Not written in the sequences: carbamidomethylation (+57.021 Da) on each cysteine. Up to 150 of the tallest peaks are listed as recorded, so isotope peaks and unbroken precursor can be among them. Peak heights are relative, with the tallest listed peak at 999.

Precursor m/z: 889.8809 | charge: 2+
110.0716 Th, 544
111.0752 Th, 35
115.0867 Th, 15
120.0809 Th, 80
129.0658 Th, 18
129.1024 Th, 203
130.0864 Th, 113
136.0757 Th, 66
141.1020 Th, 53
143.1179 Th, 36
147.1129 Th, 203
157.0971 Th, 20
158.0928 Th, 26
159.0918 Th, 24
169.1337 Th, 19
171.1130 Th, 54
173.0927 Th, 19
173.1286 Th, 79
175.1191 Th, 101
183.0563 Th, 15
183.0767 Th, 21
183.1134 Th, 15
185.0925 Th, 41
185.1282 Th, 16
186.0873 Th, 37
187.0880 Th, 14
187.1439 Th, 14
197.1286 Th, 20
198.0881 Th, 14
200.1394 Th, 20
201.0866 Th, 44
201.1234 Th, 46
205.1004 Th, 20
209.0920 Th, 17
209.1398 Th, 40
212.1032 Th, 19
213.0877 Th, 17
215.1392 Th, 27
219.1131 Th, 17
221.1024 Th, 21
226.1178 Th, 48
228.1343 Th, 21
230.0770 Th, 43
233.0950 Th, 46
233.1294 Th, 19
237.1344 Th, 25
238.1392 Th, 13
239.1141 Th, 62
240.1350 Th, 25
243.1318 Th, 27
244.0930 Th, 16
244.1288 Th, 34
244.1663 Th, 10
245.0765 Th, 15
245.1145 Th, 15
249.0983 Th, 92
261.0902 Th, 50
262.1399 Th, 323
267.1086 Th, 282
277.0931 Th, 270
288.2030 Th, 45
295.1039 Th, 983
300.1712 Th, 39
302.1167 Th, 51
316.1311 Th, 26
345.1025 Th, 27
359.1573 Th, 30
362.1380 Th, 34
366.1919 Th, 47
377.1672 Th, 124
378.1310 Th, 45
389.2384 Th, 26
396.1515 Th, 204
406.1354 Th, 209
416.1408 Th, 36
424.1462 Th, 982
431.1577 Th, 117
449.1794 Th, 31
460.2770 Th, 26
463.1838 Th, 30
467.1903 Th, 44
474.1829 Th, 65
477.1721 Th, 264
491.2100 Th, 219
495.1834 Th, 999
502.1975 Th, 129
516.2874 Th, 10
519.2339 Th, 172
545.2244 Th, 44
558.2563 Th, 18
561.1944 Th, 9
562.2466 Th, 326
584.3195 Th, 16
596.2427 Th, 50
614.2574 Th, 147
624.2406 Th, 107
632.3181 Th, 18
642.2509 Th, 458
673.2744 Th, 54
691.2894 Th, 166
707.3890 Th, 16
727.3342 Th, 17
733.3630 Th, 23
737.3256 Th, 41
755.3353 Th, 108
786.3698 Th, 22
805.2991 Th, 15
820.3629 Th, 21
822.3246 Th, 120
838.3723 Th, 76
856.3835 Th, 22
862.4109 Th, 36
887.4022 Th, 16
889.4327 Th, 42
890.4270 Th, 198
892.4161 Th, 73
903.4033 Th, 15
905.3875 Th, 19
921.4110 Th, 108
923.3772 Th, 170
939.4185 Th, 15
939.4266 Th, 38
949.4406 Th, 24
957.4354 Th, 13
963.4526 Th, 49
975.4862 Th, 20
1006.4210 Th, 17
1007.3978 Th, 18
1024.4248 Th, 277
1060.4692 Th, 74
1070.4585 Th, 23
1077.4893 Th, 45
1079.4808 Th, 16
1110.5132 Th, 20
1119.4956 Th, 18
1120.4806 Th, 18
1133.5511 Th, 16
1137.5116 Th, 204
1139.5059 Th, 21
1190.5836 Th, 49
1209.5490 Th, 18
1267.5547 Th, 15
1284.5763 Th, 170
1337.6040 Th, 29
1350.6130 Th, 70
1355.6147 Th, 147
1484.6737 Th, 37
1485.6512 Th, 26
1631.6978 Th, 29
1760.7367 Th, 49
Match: (+27.99)-EHEAFLTTMEANDDK (confidence 0.85)
Bond coverage: 13 of 14; Order not shown by the fragments: E1-H2
Annotation: 110.0716 imm(H), 111.0752 imm(H) M+1, 120.0809 imm(F), 129.1024 y1-18, 130.0864 y1-17, 147.1129 y1, 158.0928 int AN-28, 173.0927 int EA-28, 183.0767 int EA-18, 186.0873 int AN, 187.1439 int LT-28, 197.1286 int LT-18, 201.0866 int EA, 205.1004 int TM-28, 215.1392 int LT, 219.1131 int AF, 230.0770 int ND, 233.0950 int TM, 244.1288 y2-18, 245.1145 y2-17, 261.0902 int ME, 262.1399 y2, 267.1086 a2, 277.0931 b2-18, 295.1039 b2, 345.1025 int NDD, 359.1573 y3-18, 362.1380 int TME, 377.1672 y3, 396.1515 a3, 406.1354 b3-18, 416.1408 int ANDD, 424.1462 b3, 463.1838 int TTME, 467.1903 a4, 474.1829 y4-17, 477.1721 b4-18, 491.2100 y4, 495.1834 b4, 545.2244 y5-17, 562.2466 y5, 614.2574 a5, 624.2406 b5-18, 642.2509 b5, 673.2744 y6-18, 691.2894 y6, 737.3256 b6-18, 755.3353 b6, 805.2991 y7-17, 822.3246 y7, 838.3723 b7-18, 856.3835 b7, 923.3772 y8, 939.4266 b8-18, 957.4354 b8, 1006.4210 y9-18, 1007.3978 y9-17, 1024.4248 y9, 1070.4585 b9-18, 1119.4956 y10-18, 1120.4806 y10-17, 1137.5116 y10, 1267.5547 y11-17, 1284.5763 y11, 1337.6040 y12-18, 1355.6147 y12

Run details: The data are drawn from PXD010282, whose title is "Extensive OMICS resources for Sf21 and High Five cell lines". Species in the dataset: Spodoptera frugiperda and Trichoplusia ni. Experimental condition: strain: Sf21; material: cells; extract: tryptic peptides, high pH reversed-phase prefractionated; method: MaxQuant Andromeda peak list, HCD FTMS. Protein digestion was performed with trypsin. Charge deconvolution was applied to those fragments whose charge was readable.